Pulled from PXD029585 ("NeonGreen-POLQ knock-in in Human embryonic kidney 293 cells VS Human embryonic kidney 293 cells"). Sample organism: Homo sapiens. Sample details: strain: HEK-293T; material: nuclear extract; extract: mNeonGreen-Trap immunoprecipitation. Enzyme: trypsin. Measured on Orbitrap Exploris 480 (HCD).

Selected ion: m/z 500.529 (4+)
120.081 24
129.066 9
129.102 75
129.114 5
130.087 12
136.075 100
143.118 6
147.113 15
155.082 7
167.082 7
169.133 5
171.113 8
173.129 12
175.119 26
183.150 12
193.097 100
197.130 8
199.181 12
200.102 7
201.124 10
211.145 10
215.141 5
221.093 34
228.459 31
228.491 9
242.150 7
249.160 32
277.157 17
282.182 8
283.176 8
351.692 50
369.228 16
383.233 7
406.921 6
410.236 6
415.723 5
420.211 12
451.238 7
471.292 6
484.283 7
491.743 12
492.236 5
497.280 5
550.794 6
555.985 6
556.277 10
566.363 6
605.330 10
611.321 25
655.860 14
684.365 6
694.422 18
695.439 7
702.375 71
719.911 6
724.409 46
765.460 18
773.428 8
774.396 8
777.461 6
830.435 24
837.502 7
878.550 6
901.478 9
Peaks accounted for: y1 +K at 147.113, y4 +GSE at 420.211, y6 +GK at 605.330, y7 +P at 702.375, y7++ at 351.692, y8 +A at 773.428, y9 +G at 830.435, y9++ at 415.723, y10 +A at 901.478, y10++ at 451.238, y13++ +AGA at 550.794, y15++ +PL at 655.860, y16++ +K at 719.911, y19+++ +GAV at 555.985, b2 +GY at 221.093, y1-H2O at 129.102, y1-NH3 at 130.087, y7-H2O at 684.365, a2 at 193.097, int GA at 129.066, int LG-CO at 143.118, int PG at 155.082, int LG at 171.113, int PL-CO at 183.150, int PL at 211.145, int LGA at 242.150, int YL-CO at 249.160, int YL at 277.157, int PLA at 282.182, int PGK at 283.176, int PGKGSE at 556.277, imm. Y at 136.075
Peptide: GYLGAVKPLAGAAGAPGKGSEK
Chance of being right: 0.99
PTMs: none; Cleavages seen: 12 of 21; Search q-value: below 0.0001; From protein: E3 SUMO-protein ligase CBX4 (CBX4, O00257); Organism: Homo sapiens; Measured neutral mass: 1998.087 Da